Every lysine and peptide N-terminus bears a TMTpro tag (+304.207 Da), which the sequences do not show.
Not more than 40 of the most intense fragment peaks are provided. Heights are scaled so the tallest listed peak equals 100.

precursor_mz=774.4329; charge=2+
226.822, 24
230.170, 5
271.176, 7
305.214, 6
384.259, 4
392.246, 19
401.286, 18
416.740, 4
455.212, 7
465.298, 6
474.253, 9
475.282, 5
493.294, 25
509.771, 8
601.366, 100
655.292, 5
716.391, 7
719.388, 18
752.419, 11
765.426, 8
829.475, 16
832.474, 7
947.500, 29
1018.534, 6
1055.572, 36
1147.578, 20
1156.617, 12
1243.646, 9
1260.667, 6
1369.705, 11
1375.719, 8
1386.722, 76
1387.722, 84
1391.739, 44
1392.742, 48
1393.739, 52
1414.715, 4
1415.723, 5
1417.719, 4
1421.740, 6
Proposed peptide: STPELDAEILR
Probability correct: 99%
Modified residues: only the fixed ones | Mass error: -1.0 ppm | Taxon: Bdellovibrio bacteriovorus | Stretches of unproven order: P3-E4, L10-R11
Annotated peaks: 271.176 y2-NH3+, 305.214 cleaved tag, 384.259 y3-NH3+, 392.246 b1+, 401.286 y3+, 455.212 int PELD, 465.298 a2+, 475.282 b2-H2O+, 493.294 b2+, 601.366 y5+, 655.292 int PELDAE, 716.391 y6+, 719.388 b4+, 765.426 p-H2O++, 829.475 y7+, 832.474 b5+, 947.500 b6+, 1018.534 b7+, 1055.572 y9+, 1147.578 b8+, 1156.617 y10+, 1260.667 b9+

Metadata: Taxon: Bdellovibrio bacteriovorus HD100. The sample: strain: HD100 and K-12 MG1655; material: cell pellet; genotype: wild type; medium: Ca/HEPES buffer. Peptides were generated by digestion with trypsin. For these measurements the instrument was Orbitrap Fusion Lumos.